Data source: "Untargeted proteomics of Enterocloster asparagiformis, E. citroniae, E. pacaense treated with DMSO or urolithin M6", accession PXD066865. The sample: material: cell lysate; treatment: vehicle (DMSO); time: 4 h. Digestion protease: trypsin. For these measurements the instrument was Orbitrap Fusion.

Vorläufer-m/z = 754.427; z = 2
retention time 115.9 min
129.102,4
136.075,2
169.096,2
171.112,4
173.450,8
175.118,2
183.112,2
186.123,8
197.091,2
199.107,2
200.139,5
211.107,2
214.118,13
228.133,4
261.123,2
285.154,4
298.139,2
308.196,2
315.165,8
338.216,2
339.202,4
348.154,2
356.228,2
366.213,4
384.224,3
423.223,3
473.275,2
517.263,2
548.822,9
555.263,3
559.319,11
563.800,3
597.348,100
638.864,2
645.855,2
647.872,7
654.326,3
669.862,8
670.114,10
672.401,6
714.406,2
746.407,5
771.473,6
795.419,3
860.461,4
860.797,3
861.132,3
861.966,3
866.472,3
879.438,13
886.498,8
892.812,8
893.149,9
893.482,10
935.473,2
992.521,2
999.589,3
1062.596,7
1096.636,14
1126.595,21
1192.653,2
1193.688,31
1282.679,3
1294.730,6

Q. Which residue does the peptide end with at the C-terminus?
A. Arginine, i.e. R.

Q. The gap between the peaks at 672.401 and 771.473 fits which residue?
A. It works out to 99.072, which fits valine (V) (residue mass 99.068).

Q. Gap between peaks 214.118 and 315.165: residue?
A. Delta = 101.047; match: threonine (T) (residue mass 101.048).

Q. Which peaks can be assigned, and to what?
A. 175.118 [y1 +R], 559.319 [y5], 672.401 [y6 +L], 771.473 [y7 +V], 886.498 [y8 +D], 999.589 [y9 +I], 1096.636 [y10 +P], 548.822 [y10^2], 1193.688 [y11 +P], 597.348 [y11^2], 1294.730 [y12 +T], 647.872 [y12^2], 214.118 [b2 +NV], 315.165 [b3 +T], 638.864 [y12-H2O^2], 197.091 [b2-NH3], 298.139 [b3-NH3], 186.123 [a2], 171.112 [int. TP-CO], 199.107 [int. TP], 308.196 [int. PPI], 423.223 [int. PPID]

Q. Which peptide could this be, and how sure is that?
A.
1. NVTPPIDVLPSLSR (high)